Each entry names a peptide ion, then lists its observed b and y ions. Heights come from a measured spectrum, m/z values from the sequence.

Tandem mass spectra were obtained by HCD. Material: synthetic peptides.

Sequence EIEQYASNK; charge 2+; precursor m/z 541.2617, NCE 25
147.113 = 9.6 y1;
243.134 = 39.6 b2;
261.156 = 20.0 y2;
291.648 = 2.1 y5++;
348.188 = 80.0 y3;
355.677 = 12.5 y6++;
372.177 = 6.0 b3;
419.225 = 100.0 y4;
420.198 = 21.3 y7++;
476.740 = 6.7 y8++;
500.235 = 3.7 b4;
582.288 = 97.2 y5;
663.298 = 2.3 b5;
710.347 = 46.5 y6;
734.336 = 1.8 b6;
821.368 = 11.6 b7;
839.389 = 80.2 y7;
935.411 = 0.2 b8;
952.473 = 1.5 y8

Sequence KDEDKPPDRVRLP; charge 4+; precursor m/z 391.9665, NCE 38
116.071 = 90.3 y1;
229.155 = 4.4 y2;
244.129 = 7.9 b2;
320.716 = 38.3 y5++;
378.230 = 15.5 y6++;
385.256 = 4.3 y3;
426.756 = 100.0 y7++;
475.283 = 99.3 y8++;
484.324 = 9.7 y4;
539.330 = 15.0 y9++;
596.844 = 6.1 y10++

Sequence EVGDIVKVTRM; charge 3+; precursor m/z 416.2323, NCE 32
150.058 = 2.8 y1;
229.118 = 4.6 b2;
286.140 = 36.6 b3;
317.689 = 16.3 y5++;
367.223 = 12.1 y6++;
407.207 = 29.3 y3;
423.765 = 14.2 y7++;
481.279 = 9.0 y8++;
506.276 = 78.9 y4;
509.789 = 74.4 y9++;
634.370 = 100.0 y5;
733.439 = 51.1 y6;
846.523 = 6.2 y7

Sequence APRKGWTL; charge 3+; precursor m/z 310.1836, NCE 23
132.102 = 84.6 y1;
169.097 = 3.3 b2;
233.150 = 10.5 y2;
325.198 = 3.8 b3;
348.701 = 25.0 b6++;
399.224 = 100.0 b7++;
429.253 = 83.4 y7++;
510.315 = 8.4 b5;
696.394 = 8.3 b6

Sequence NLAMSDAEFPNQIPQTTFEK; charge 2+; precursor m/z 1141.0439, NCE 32
147.113 = 1.4 y1;
228.134 = 25.0 b2;
276.155 = 1.7 y2;
299.171 = 26.7 b3;
423.224 = 5.1 y3;
430.212 = 3.6 b4;
517.244 = 2.1 b5;
524.271 = 6.5 y4;
625.319 = 7.6 y5;
632.271 = 2.3 b6;
703.308 = 3.2 b7;
753.378 = 0.7 y6;
832.351 = 7.6 b8;
850.430 = 100.0 y7;
963.515 = 7.3 y8;
979.419 = 5.4 b9;
1091.573 = 1.9 y9;
1205.616 = 2.0 y10;
1302.669 = 27.6 y11;
1318.573 = 0.6 b12;
1431.657 = 1.2 b13;
1449.737 = 7.3 y12;
1578.780 = 1.6 y13